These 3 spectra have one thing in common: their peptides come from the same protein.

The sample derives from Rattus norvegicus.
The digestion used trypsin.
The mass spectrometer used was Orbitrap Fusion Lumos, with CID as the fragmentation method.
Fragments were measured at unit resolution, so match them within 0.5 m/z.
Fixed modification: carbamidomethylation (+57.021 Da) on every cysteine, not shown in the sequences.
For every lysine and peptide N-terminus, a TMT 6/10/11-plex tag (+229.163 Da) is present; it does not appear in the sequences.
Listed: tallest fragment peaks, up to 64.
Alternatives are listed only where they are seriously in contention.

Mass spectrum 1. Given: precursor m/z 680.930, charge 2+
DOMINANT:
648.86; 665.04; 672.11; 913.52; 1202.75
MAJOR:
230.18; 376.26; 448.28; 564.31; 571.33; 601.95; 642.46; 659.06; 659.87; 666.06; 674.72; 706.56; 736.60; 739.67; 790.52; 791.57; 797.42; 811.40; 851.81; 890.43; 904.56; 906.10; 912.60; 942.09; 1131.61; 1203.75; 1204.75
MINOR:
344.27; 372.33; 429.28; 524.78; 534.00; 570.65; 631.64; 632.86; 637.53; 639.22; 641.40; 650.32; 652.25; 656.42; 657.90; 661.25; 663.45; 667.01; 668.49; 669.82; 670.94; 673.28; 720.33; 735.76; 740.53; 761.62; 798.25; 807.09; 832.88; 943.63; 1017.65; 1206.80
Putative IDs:
#1 NINLLSTK (prob. 95%)
Identified fragments: y1 376.26, y3 564.31, y5 790.52, y6 904.56, y7 1017.65, b1 344.27, b3 571.33, b5 797.42, a2 429.28, a4 656.42, p-H2O(2+) 672.11, b5 M+1 798.25

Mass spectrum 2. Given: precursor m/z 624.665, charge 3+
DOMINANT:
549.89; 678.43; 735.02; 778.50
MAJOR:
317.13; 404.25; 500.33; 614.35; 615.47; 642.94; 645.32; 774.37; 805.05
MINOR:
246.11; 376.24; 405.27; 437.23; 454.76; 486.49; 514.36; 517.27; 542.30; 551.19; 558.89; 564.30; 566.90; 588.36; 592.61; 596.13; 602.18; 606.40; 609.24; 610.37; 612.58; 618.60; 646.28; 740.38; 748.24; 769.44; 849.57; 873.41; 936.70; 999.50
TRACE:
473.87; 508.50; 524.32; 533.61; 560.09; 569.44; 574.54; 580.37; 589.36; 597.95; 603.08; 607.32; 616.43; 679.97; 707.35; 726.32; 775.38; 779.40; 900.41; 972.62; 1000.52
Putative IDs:
#1 VGQPECVVEGALSAAR (prob. 99%)
Identified fragments: y2 246.11, y3 317.13, y4 404.25, y5 517.27, y6 588.36, y7 645.32, y8 774.37, y9 873.41, y9(2+) 437.23, y10 972.62, y11(2+) 566.90, y13(2+) 679.97, b3 514.36, b5 740.38, b6 900.41, b7 999.50, b8(2+) 549.89, b9(2+) 614.35, b10(2+) 642.94, b11(2+) 678.43, b12(2+) 735.02, b13(2+) 778.50, b15(2+) 849.57, b14-H2O(2+) 805.05, b7(2+) or y5-NH3 500.33, p-H2O(3+) 618.60, y4 M+1 405.27, y6 M+1 589.36, y7 M+1 646.28, y8 M+1 775.38, b7 M+1 1000.52

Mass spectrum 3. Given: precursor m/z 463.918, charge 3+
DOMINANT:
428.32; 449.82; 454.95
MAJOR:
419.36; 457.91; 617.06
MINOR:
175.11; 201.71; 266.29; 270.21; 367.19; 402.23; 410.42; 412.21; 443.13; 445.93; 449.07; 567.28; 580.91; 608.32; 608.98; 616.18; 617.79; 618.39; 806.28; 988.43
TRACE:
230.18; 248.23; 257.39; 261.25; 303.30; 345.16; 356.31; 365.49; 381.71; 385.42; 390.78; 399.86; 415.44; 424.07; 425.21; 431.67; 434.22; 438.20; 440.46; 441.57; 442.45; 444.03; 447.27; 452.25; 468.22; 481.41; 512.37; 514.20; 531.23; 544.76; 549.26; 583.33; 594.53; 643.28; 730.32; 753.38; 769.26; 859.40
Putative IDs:
#1 HTVYEEARR (prob. 99%)
Identified fragments: y1 175.11, y3 402.23, y3(2+) 201.71, y4 531.23, y4(2+) 266.29, y6(2+) 412.21, y8(2+) 512.37, b1 367.19, b2 468.22, b3 567.28, b4 730.32, b5 859.40, b6 988.43, b8(2+) 608.32, b3-H2O 549.26, p-H2O(3+) 457.91

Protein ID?
Formimidoyltransferase-cyclodeaminase (Ftcd, O88618).

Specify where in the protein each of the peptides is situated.
VGQPECVVEGALSAAR (52-67), NINLLSTK (186-193), HTVYEEARR (247-255).

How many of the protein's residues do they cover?
The protein has 541 residues and they cover 33 of them (6%).